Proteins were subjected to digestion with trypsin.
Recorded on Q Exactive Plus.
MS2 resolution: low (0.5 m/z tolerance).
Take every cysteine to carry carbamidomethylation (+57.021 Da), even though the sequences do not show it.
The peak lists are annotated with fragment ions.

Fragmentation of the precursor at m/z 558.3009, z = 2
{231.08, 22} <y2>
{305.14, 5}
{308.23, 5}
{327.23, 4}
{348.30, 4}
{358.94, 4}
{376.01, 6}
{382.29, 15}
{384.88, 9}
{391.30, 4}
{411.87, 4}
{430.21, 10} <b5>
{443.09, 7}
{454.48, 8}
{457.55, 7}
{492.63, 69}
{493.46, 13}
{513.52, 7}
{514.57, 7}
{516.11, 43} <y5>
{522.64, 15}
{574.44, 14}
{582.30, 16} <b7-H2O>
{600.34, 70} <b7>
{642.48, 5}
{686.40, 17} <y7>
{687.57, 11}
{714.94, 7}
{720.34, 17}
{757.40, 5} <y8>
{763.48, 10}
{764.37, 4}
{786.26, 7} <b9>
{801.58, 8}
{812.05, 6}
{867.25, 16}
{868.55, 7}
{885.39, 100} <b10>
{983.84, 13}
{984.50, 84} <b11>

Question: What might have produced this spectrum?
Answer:
1) TADAAGLDAVVL (secure)